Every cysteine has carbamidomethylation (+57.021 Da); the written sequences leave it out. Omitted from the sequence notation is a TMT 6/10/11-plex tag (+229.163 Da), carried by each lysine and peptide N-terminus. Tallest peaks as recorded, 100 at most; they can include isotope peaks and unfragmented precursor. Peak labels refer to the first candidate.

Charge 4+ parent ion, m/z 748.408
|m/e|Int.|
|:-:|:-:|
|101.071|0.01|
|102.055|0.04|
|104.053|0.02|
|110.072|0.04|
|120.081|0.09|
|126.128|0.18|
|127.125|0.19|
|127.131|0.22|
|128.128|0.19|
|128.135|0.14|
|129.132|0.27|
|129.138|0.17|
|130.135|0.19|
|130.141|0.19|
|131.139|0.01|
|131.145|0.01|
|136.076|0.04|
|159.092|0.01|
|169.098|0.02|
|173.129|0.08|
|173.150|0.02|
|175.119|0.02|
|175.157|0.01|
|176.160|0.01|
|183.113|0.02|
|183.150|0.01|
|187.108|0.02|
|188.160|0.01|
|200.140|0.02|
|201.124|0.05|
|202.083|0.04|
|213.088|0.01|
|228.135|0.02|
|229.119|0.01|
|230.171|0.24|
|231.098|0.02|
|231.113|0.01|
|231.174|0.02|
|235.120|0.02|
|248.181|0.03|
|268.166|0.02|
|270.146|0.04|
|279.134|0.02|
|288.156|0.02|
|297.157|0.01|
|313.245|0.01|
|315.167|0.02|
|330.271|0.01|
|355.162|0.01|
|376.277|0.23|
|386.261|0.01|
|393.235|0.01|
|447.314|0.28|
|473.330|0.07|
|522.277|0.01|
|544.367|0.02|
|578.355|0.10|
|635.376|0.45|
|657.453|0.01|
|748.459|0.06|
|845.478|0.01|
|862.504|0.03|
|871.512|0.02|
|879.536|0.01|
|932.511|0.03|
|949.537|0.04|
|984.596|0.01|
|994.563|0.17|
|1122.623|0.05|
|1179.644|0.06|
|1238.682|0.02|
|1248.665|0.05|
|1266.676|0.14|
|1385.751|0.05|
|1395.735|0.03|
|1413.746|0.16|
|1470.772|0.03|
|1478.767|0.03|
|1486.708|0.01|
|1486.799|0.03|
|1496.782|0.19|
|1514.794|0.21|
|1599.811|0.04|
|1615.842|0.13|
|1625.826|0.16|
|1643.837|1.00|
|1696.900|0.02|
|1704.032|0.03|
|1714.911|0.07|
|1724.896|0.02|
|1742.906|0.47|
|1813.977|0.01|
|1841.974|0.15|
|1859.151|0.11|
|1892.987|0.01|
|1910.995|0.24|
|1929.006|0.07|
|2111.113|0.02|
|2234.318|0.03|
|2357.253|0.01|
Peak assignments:
376.28 y1 +K
447.31 y2 +A
578.36 y3 +M
635.38 y4 +G
862.50 y6 +NL
949.54 y7 +S
393.24 b1 +Y
522.28 b2 +E
879.54 b3 +K
994.56 b4 +D
1122.62 b5 +Q
1179.64 b6 +G
1266.68 b7 +S
1413.75 b8 +F
1514.79 b9 +T
1643.84 b10 +E
1742.91 b11 +V
1841.97 b12 +V
1929.01 b13 +S
845.48 y6-NH3
932.51 y7-NH3
1248.67 b7-H2O
1395.74 b8-H2O
1496.78 b9-H2O
1625.83 b10-H2O
1724.90 b11-H2O
1911.00 b13-H2O
2111.11 b15-H2O
1238.68 a7
1385.75 a8
1486.80 a9
1615.84 a10
1714.91 a11
1813.98 a12
169.10 VS-H2O internal
173.13 SI-CO internal
183.11 SI-H2O internal
187.11 VS internal
200.14 NL-CO internal
201.12 SI internal
202.08 SN internal
213.09 TE-H2O internal
228.14 NL internal
229.12 EV internal
231.10 TE internal
270.15 SIS-H2O internal
288.16 SIS internal
297.16 ISN-H2O internal
315.17 ISN internal
101.07 immonium Q
102.06 immonium E
104.05 immonium M
120.08 immonium F
136.08 immonium Y
230.17 whole tag
126.13 reporter ion
127.13 reporter ion
127.13 reporter ion
128.13 reporter ion
128.14 reporter ion
129.13 reporter ion
129.14 reporter ion
130.14 reporter ion
130.14 reporter ion
131.14 reporter ion
131.15 reporter ion
231.17 whole tag 13C
Top candidate: YEKDQGSFTEVVSISNLGMAK - firm
Mods: only the fixed ones
Calculated mass: 2989.6039 Da
Explained intensity: 90%
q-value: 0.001
Order not fixed by the main ion series: N16-L17

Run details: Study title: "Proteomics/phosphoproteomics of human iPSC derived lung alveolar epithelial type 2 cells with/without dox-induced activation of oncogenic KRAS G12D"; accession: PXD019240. The sample analysed here came from Homo sapiens. The sample was digested using trypsin. Data acquired on Q Exactive HF-X. Processing: isotope clusters collapsed and converted to charge 1; other peaks left as measured.